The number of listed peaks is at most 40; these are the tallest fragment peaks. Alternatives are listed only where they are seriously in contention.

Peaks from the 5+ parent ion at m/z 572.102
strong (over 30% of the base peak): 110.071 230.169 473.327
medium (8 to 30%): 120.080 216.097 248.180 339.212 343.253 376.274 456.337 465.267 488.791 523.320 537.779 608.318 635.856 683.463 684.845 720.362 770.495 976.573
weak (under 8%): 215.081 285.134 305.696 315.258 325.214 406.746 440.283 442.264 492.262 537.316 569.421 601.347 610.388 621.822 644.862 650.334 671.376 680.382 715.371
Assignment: (+229.16)-IILNSHS(+79.97)PAGSAAISQQDFHPK(+229.16), probability 95%
Modified residues: a TMT 6/10/11-plex tag on the N-terminus, phosphorylation on S7 and a TMT 6/10/11-plex tag on K22
Calculated mass: 2855.4737 Da
Share of listed intensity explained: 80%
Backbone bonds with an ion: 12 of 21
Fragment annotation: 110.071 -> imm. H | 120.080 -> imm. F | 216.097 -> int SQ | 230.169 -> intact tag | 285.134 -> int FH | 305.696 -> y3^2 | 315.258 -> a1 | 343.253 -> b1 | 376.274 -> y1 | 456.337 -> b2 | 473.327 -> y2 | 488.791 -> b7-H3PO4^2 | 492.262 -> y6-NH3^2 | 537.316 -> b8-H3PO4^2 | 537.779 -> b7^2 | 569.421 -> b3 | 601.347 -> b10-H3PO4^2 | 608.318 -> y8^2 | 610.388 -> y3 | 621.822 -> b9^2 | 644.862 -> b11-H3PO4^2 | 650.334 -> b10^2 | 680.382 -> b12-H3PO4^2 | 683.463 -> b4 | 684.845 -> b11-H2O^2 | 720.362 -> b12-H2O^2 | 770.495 -> b5 | 976.573 -> b7-H3PO4

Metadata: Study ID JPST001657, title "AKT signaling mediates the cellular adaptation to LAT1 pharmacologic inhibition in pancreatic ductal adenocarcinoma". The specimen is from Homo sapiens. Peptides were produced with trypsin as the protease. Measured on Q Exactive.